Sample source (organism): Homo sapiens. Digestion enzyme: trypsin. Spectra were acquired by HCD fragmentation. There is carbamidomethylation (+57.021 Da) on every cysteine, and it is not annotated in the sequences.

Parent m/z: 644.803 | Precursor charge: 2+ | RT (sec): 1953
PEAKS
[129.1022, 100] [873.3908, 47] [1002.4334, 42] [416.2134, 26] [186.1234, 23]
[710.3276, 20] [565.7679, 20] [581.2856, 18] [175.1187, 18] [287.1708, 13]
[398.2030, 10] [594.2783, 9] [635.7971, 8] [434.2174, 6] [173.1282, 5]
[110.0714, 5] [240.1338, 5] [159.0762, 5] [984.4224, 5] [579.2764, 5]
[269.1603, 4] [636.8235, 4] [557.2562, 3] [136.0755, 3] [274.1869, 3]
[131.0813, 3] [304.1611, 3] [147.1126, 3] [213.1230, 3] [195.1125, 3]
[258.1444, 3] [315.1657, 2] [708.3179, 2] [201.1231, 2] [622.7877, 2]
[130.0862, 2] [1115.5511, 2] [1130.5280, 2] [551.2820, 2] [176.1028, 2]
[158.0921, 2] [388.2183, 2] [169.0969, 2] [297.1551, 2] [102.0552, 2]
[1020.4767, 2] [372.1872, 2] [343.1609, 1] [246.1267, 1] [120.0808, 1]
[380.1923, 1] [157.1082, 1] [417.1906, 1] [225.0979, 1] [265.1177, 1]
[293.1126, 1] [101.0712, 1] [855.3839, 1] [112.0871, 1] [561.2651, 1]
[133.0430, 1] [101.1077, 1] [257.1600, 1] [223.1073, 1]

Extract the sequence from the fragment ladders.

The neutral mass calculated from the precursor m/z 644.803 and charge 2+ is 1287.591 Da.

Take water plus a proton (19.018) as the start and read the y series from the C-terminus:
y1 175.1187: +156.1009 = R
y2 274.1869: +99.0682 = V
y3 434.2174: +160.0305 = C(+57.02)
y4 581.2856: +147.0682 = F
y5 710.3276: +129.0420 = E
y6 873.3908: +163.0632 = Y
y7 1002.4334: +129.0426 = E
y8 1130.5280: +128.0946 = K
End of the y ladder to MH+: 158.07 = a gap consistent with A + S, or G + T

From a start of one proton (1.007), the b ions read from the N-terminal end:
b2 159.0762: +158.0689 = a gap consistent with A + S, or G + T
b3 287.1708: +128.0946 = K
b4 416.2134: +129.0426 = E
b5 579.2764: +163.0630 = Y
b6 708.3179: +129.0415 = E
b7 855.3839: +147.0660 = F
The last b ion falls 415.20 short of MH+ minus water, which corresponds to a gap, not read here

Combined: <158.0689>KEYEFCVR. These steps give only the mass of each gap.

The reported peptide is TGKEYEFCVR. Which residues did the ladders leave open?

- TG: calculated 158.069, observed 158.0689
Total: 1287.592 Da calculated, 1287.591 Da from the precursor.

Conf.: high, 99%
Fragment assignments: 101.1077 = imm(K), 102.0552 = imm(E), 112.0871 = imm(R-NH3), 120.0808 = imm(F), 131.0813 = a2, 133.0430 = imm(C(cam)), 136.0755 = imm(Y), 157.1082 = y1-H2O, 158.0921 = y1-NH3, 159.0762 = b2, 175.1187 = y1, 186.1234 = GK internal, 240.1338 = KE-H2O internal, 257.1600 = y2-NH3, 258.1444 = KE internal, 265.1177 = EY-CO internal, 269.1603 = b3-H2O, 274.1869 = y2, 287.1708 = b3, 293.1126 = EY internal, 297.1551 = GKE-H2O internal, 315.1657 = GKE internal, 388.2183 = a4, 398.2030 = b4-H2O, 416.2134 = b4, 417.1906 = y3-NH3, 434.2174 = y3, 551.2820 = a5, 557.2562 = y8-NH3^2, 561.2651 = b5-H2O, 565.7679 = y8^2, 579.2764 = b5, 581.2856 = y4, 594.2783 = y9^2, 635.7971 = p-H2O^2, 708.3179 = b6, 710.3276 = y5, 855.3839 = b7, 873.3908 = y6, 984.4224 = y7-H2O, 1002.4334 = y7, 1130.5280 = y8